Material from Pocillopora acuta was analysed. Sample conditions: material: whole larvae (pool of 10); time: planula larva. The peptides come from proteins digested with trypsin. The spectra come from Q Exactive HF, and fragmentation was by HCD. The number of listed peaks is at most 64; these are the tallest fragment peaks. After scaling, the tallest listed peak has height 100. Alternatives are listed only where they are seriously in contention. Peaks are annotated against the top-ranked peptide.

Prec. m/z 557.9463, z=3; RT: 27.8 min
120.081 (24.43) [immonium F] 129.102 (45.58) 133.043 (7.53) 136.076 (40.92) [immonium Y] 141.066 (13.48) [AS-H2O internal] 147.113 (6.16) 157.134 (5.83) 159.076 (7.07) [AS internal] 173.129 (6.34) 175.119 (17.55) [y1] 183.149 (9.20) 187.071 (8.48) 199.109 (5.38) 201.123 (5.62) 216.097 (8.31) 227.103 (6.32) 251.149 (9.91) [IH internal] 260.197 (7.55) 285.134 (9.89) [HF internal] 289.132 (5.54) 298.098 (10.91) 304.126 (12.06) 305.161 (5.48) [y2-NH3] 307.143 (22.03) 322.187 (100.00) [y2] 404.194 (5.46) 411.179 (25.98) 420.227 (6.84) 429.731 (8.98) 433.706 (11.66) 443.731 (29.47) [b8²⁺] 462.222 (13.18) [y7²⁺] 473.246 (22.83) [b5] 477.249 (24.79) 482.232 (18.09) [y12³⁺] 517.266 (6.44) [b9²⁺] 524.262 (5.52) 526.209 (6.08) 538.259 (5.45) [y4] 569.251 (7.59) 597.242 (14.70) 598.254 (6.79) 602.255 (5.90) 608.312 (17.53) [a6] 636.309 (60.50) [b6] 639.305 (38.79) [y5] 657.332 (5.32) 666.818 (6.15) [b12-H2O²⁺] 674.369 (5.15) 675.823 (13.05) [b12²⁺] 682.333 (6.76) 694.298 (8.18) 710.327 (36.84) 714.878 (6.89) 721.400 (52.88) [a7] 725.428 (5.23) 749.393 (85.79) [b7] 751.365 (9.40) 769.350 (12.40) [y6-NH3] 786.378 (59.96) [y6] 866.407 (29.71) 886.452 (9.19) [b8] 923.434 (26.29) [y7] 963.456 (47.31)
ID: RASSAYIHFTTDFR
Certainty: near certain
Error: +0.3 ppm; Explained intensity: 60%; Cleavages seen: 9 of 13; Measured neutral mass: 1670.817 Da; Stretches of unproven order: R1-A2, S3-A5, T11-D12